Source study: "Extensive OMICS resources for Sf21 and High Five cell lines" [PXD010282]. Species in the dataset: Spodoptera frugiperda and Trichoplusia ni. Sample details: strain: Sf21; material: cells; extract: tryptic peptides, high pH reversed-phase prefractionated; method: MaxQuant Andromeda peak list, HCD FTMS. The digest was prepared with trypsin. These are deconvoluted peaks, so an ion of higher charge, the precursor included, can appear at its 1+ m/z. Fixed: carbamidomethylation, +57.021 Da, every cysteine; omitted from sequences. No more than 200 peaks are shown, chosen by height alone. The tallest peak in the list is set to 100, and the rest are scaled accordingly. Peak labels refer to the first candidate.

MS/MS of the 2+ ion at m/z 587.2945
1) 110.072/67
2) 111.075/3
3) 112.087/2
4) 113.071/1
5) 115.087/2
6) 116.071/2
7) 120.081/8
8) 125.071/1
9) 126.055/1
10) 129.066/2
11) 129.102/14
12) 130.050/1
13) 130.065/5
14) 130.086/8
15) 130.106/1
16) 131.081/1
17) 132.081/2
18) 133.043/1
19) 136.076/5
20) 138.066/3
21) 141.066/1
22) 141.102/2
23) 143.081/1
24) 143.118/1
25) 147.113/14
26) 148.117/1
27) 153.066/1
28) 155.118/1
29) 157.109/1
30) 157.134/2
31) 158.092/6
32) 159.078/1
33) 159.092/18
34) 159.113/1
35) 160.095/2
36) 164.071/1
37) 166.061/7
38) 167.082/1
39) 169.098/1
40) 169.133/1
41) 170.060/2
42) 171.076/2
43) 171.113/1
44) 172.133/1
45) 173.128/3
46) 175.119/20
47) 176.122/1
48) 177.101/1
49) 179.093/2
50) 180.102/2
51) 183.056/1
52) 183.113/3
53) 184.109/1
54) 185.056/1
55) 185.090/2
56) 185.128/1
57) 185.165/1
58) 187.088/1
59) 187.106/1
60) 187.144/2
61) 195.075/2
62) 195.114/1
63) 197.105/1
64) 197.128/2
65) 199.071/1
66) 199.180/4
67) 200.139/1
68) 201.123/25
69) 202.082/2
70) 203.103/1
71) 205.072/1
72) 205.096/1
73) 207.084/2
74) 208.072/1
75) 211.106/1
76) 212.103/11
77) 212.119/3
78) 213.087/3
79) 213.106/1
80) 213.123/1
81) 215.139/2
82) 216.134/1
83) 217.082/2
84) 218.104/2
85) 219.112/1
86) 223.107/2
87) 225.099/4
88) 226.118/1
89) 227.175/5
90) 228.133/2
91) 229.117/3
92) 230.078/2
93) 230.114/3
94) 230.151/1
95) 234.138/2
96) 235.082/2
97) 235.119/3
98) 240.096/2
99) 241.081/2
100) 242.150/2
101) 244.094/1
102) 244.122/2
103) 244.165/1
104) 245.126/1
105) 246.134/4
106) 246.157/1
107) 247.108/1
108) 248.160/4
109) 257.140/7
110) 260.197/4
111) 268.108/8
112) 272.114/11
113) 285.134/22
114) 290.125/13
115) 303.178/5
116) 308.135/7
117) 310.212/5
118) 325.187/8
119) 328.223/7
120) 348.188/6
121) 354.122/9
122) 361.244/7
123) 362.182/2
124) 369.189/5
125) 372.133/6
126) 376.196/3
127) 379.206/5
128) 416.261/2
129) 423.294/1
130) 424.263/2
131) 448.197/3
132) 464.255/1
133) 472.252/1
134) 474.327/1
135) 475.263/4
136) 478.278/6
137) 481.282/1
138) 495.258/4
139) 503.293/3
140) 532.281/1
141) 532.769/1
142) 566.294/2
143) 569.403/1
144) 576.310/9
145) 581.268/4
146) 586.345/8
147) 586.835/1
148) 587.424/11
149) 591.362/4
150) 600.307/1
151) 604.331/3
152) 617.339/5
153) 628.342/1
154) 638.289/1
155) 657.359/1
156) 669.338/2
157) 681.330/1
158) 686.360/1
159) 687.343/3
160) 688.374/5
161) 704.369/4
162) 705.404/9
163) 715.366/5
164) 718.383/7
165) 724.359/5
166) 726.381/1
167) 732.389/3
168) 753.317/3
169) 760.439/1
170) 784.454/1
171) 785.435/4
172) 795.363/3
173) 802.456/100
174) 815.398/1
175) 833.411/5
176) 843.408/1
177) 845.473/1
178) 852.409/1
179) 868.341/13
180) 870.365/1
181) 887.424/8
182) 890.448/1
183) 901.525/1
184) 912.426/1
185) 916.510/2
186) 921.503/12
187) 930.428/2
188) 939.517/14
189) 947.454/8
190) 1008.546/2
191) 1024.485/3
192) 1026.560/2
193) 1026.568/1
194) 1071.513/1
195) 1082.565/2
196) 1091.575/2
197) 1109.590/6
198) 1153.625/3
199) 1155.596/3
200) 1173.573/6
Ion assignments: y7 (802.456) | imm H (110.072) | y1 (175.119) | y8 (939.517) | b3-H2O (354.122) | y6 (705.404) | imm F (120.081) | int. PNI (325.187) | b3-CH4SO (308.135) | y4 (478.278) | b3 (372.133) | y1-NH3 (158.092) | y3 (379.206) | y6-NH3 (688.374) | y5 (591.362) | y7-NH3 (785.435) | imm H M+1 (111.075) | imm R-NH3 (112.087) | b2-CH4SO (171.076) | y3-NH3 (362.182) | y9-H2O (1008.546) | y1 M+1 (176.122) | int. PNIVGF (628.342) | b8 (852.409) | y1-H2O (157.109)
What it could be:
  M[+15.9949]SHPNIVGFR, very high
Error: -1.4 ppm | Explained intensity: 35% | Backbone bonds with an ion: 8 of 9 | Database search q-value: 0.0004 | Neutral mass: 1172.574 Da | Order not shown by the fragments: M1-S2